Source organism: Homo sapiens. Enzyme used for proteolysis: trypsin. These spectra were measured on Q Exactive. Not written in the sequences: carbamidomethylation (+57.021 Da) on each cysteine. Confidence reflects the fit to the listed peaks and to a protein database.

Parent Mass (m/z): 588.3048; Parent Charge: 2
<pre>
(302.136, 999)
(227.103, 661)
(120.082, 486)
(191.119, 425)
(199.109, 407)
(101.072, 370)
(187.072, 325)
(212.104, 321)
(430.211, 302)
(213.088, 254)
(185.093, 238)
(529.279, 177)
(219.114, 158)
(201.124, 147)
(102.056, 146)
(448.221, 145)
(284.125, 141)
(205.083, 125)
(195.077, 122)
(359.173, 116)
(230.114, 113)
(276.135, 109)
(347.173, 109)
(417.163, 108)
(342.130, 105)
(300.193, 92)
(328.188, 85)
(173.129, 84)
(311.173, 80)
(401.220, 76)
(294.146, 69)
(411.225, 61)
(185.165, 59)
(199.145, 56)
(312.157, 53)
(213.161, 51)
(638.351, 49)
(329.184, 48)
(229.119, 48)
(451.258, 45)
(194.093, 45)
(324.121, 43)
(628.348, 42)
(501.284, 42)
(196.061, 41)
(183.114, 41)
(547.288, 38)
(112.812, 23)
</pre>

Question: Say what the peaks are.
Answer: 205.083 y2; 302.136 y3; 417.163 y4; 219.114 b2; 347.173 b3; 448.221 b4; 547.288 b5; 187.072 y2-H2O; 284.125 y3-H2O; 430.211 b4-H2O; 529.279 b5-H2O; 628.348 b6-H2O; 191.119 a2; 173.129 int(TV-CO); 183.114 int(TV-H2O); 185.093 int(DP-CO); 185.165 int(VL-CO); 199.109 int(PE-CO); 199.145 int(VV); 201.124 int(TV); 212.104 int(QT-H2O); 213.088 int(DP); 213.161 int(VL); 227.103 int(PE); 229.119 int(LD); 230.114 int(QT); 276.135 int(FQ); 300.193 int(TVV); 311.173 int(QTV-H2O); 324.121 int(DPE-H2O); 328.188 int(VLD); 329.184 int(QTV); 342.130 int(DPE); 101.072 Q immonium; 102.056 E immonium; 120.082 F immonium

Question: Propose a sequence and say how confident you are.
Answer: AFQTVVLDPEG
Reliability: high

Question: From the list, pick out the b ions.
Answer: b2, b3, b4 and b5.